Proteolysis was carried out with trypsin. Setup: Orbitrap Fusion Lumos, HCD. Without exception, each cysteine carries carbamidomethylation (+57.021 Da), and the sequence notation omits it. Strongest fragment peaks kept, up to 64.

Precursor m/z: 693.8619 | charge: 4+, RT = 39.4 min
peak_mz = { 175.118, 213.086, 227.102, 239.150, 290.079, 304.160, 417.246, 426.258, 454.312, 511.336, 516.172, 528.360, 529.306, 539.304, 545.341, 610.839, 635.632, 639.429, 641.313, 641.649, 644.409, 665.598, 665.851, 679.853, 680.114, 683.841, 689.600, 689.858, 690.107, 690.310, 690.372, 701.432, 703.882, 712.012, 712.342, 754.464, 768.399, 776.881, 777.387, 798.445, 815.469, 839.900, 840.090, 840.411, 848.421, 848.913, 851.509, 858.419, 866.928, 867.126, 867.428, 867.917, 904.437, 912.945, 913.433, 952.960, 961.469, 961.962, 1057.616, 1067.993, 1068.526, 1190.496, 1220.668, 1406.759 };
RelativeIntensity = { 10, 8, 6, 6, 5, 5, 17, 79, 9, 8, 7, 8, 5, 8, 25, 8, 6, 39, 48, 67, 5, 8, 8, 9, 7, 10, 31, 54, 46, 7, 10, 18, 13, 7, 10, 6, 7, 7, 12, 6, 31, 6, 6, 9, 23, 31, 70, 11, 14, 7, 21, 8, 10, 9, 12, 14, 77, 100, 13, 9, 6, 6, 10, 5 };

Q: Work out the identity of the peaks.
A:
m/z 175.12: y1
m/z 304.16: y2
m/z 417.25: y3
m/z 545.34: y4
m/z 644.41: y5
m/z 701.43: y6
m/z 815.47: y7
m/z 1057.62: y8
m/z 529.31: y8++
m/z 1220.67: y9
m/z 610.84: y9++
m/z 1406.76: y10
m/z 703.88: y10++
m/z 768.40: y11++
m/z 848.42: y12++
m/z 912.95: y13++
m/z 961.47: y14++
m/z 641.31: y14+++
m/z 712.01: y16+++
m/z 454.31: b4
m/z 511.34: b5
m/z 639.43: b6
m/z 851.51: b8
m/z 426.26: b8++
m/z 539.30: b10++
m/z 683.84: b12++
m/z 776.88: b13++
m/z 858.42: b14++
m/z 798.45: y7-NH3
m/z 839.90: y12-NH3++
m/z 904.44: y13-NH3++
m/z 952.96: y14-NH3++
m/z 239.15: b2-NH3
m/z 689.60: parent-NH3++++
m/z 213.09: internal-PD
m/z 227.10: internal-PE
m/z 290.08: internal-EC
m/z 516.17: internal-PECE
m/z 641.65: y14+++ M+1
m/z 712.34: y16+++ M+1
m/z 777.39: b13++ M+1

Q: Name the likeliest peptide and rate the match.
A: VRVVGKPDPECEWYK[+114.0429]NGVKIER (firm)

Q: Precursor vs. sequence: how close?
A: The mass error is +0.3 ppm, as the calculated m/z is 693.8617.

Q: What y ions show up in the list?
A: y1, y2, y3, y4, y5, y6, y7, y8, y9, y10, y11, y12, y13, y14 and y16.

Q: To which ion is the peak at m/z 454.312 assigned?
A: m/z 454.312 = b4; the first 4 residues (VRVV), charge 1+.

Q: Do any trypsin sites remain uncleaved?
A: No cut occurred after R2 and K19, so the count is 2.